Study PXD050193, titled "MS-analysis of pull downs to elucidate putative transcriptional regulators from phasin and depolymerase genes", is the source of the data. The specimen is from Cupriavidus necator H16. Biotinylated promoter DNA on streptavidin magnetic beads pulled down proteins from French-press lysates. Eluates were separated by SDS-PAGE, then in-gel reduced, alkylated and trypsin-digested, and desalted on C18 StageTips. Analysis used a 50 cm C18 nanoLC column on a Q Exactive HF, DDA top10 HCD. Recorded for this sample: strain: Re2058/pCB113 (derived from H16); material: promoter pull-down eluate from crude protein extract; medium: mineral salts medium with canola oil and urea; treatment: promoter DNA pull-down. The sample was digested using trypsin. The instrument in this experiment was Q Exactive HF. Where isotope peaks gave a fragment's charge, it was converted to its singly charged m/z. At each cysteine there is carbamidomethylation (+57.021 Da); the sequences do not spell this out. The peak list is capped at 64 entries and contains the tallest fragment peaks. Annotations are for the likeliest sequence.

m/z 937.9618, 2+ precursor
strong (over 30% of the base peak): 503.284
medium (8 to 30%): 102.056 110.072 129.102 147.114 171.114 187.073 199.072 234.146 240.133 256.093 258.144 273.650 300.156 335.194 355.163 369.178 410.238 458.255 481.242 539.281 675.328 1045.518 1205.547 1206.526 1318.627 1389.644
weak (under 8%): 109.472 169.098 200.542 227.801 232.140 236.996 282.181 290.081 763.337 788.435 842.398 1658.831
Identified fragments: y5+ = 503.284, b2+ = 171.114, y11+ = 1205.547, b3+ = 300.156, y7+ = 675.328, y3+ = 335.194, b4-H2O+ = 369.178, immonium E = 102.056, y13+ = 1389.644, y2+ = 234.146, y12+ = 1318.627, y1-H2O+ = 129.102, internal SVA = 258.144, y10+ = 1045.518, y1+ = 147.114, b6-H2O+ = 539.281, internal GE = 187.073, internal SVA-H2O = 240.133, internal CE = 290.081, internal PA = 169.098
What it could be:
- LGESVAICEQIGDPATSK | 99%
Mods: only the fixed ones | Formula: C78H131N21O30S | Mass error: -0.1 ppm | Share of listed intensity explained: 68% | Backbone bonds with an ion: 11 of 17 | Protein match: DNA mismatch repair protein MutS (mutS, Q0KCC0) | Protein positions: 97-114 | Species: Cupriavidus necator | Order not shown by the fragments: L1-G2, S4-V5, E9-I11, G12-D13, P14-A15